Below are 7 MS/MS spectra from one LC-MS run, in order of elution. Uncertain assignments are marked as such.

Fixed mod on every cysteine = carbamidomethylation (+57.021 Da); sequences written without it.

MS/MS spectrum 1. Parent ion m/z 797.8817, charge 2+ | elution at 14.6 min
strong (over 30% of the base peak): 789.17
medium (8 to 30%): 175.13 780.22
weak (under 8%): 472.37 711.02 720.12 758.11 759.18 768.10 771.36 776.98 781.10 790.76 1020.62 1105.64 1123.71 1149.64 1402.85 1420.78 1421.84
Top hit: SRIDQYQEERDR
Est. probability: 90%
Elemental formula: C64H103N23O25
Calculated mass: 1593.7495 Da
Taxon: Methylorubrum extorquens
Precursor neutral mass: 1593.749 Da
Ion assignments: y1 at 175.13; b4 at 472.37; b11++ at 711.02; precursor-H2O++ at 789.17; b8 at 1020.62; y8-H2O at 1105.64; y8 at 1123.71; b9 at 1149.64; b11 at 1420.78; b11 13C at 1421.84

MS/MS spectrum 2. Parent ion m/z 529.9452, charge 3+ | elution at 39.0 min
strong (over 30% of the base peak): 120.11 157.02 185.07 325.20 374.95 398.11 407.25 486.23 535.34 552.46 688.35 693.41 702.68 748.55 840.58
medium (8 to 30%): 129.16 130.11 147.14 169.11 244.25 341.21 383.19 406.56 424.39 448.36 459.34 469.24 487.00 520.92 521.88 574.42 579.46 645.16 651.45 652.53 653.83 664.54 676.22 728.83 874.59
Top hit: LVSHAANFPVQYNK
Est. probability: 99%
Elemental formula: C73H110N20O20
Calculated mass: 1586.8205 Da
Taxon: Methylorubrum extorquens
Precursor neutral mass: 1586.814 Da
Ion assignments: imm F at 120.11; y1-H2O at 129.16; y1 at 147.14; y2-NH3 at 244.25; y6++ at 374.95; y3 at 424.39; y7++ at 448.36; y12+++ at 459.34; b9++ at 469.24; y4-NH3 at 535.34; y4 at 552.46; b6 at 579.46; y11++ at 645.16; y5 at 651.45; b12++ at 664.54; y12++ at 688.35; b7 at 693.41; y6 at 748.55; b8 at 840.58

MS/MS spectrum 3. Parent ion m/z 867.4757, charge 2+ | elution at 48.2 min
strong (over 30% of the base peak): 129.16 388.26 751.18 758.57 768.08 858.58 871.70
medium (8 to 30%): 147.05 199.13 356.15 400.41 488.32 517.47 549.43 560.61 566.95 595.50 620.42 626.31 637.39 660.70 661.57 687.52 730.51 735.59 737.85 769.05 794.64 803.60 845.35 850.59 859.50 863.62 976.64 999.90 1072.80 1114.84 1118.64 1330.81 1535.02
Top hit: AKGFTDDKIAAVEAGLK
Est. probability: 98%
Elemental formula: C77H128N20O25
Calculated mass: 1732.9359 Da
Precursor neutral mass: 1732.937 Da
Ion assignments: y1-H2O at 129.16; y1 at 147.05; y4 at 388.26; b5-NH3 at 488.32; y5 at 517.47; b6 at 620.42; y7 at 687.52; y14-H2O++ at 730.51; b7 at 735.59; y8 at 758.57; y15++ at 768.08; b16++ at 794.64; b8-H2O at 845.35; precursor-H2O++ at 858.58; b8 at 863.62; y9 at 871.70; b9 at 976.64; y10 at 999.90; y11 at 1114.84; b11 at 1118.64; y13 at 1330.81; y15 at 1535.02

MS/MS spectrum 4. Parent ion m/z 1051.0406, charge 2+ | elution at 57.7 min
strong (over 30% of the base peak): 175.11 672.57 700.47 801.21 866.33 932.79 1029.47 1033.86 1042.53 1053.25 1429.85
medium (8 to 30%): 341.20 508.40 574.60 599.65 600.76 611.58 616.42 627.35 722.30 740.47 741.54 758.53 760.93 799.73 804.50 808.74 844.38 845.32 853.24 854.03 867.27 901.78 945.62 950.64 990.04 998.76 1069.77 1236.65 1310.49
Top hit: AIRESDLGLNPMTEGQTIR
Est. probability: 90%
Elemental formula: C87H149N27O31S
Calculated mass: 2100.0634 Da
Taxon: Methylorubrum extorquens
Precursor neutral mass: 2100.067 Da
Ion assignments: y1 at 175.11; b3 at 341.20; y5 at 574.60; b6 at 672.57; y7 at 804.50; precursor-H2O++ at 1042.53; b10 at 1069.77; y13 at 1429.85

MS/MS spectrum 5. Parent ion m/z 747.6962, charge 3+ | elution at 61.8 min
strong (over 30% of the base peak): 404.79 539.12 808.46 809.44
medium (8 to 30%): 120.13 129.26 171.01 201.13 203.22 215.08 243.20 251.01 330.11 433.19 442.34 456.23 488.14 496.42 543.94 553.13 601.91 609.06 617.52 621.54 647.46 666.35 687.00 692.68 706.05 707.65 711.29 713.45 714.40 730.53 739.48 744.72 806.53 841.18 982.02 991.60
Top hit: FMTVRVEQLEAEPSAMM(+15.99)QK
Est. probability: 50%
Also possible: FMTVRVEQLEAEPSAM(+15.99)MQK - 40%
Taxon: Methylorubrum extorquens
Precursor neutral mass: 2240.067 Da
Ion assignments, assuming the first: imm F at 120.13; a2 at 251.01; y7++ at 404.79; b8++ or y9-NH3++ at 496.42; b9-H2O++ at 543.94; y4 at 553.13; b10++ at 617.52; y16+++ at 621.54; y6 at 711.29; y7 at 808.46; y17++ at 982.02; b8 at 991.60

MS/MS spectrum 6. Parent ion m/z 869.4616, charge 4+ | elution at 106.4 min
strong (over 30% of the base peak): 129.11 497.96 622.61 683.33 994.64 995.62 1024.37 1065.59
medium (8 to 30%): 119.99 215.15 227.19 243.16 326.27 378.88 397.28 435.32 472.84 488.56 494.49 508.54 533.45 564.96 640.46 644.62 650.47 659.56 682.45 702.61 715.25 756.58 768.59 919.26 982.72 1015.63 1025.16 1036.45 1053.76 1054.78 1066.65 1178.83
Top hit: LEKPVDFDALDGQPIDVAFLLLAPEGAGADHLK
Est. probability: 99%
Elemental formula: C159H248N38O49
Calculated mass: 3473.8082 Da
Precursor neutral mass: 3473.817 Da
Ion assignments: y1-H2O at 129.11; a2 at 215.15; b2 at 243.16; y3 at 397.28; b8++ at 472.84; y10++ at 497.96; b9++ at 508.54; y11++ at 533.45; b10++ at 564.96; b11++ at 622.61; y6 at 640.46; b6 at 682.45; y20+++ at 683.33; b13++ at 715.25; y8 at 768.59; y18++ at 919.26; y10 at 994.64; y10 13C at 995.62; b9 at 1015.63; y20++ at 1024.37; b19++ at 1036.45; y11 at 1065.59; y11 13C at 1066.65; y12 at 1178.83

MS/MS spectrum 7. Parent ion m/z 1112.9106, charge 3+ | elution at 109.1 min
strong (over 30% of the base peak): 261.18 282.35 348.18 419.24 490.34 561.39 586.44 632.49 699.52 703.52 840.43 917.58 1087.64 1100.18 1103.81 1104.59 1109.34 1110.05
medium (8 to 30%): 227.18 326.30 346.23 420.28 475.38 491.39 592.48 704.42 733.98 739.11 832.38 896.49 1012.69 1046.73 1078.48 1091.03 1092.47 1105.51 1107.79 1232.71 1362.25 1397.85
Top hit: ILVADGTENVAVNTPIAIIAEEGEDVAAAAASGGK
Est. probability: 90%
Elemental formula: C143H238N38O53
Calculated mass: 3335.7096 Da
Taxon: Methylorubrum extorquens
Precursor neutral mass: 3335.710 Da
Ion assignments: b2 at 227.18; y3 at 261.18; b3 at 326.30; y4 at 348.18; y5 at 419.24; y5 13C at 420.28; y6 at 490.34; y6 13C at 491.39; y7 at 561.39; y8 at 632.49; y9 at 703.52; y9 13C at 704.42; b17++ at 840.43; b9-NH3 or b18++ at 896.49; y11 at 917.58; b10 at 1012.69; y12 at 1046.73; y23++ at 1078.48; y13 at 1103.81; y14 at 1232.71; b14 at 1397.85

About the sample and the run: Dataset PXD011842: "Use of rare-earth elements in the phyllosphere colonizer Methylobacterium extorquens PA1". The sample derives from Methylorubrum extorquens PA1. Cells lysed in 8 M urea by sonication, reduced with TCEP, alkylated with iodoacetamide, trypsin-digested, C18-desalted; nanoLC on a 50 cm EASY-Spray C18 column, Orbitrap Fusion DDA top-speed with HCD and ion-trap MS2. Experimental condition: strain: PA1; material: bacterial cells. The protein sample was treated with trypsin for digestion. For these measurements the instrument was Orbitrap Fusion and fragmentation was done by HCD. Fragment masses are of low resolution, good to about 0.5 m/z.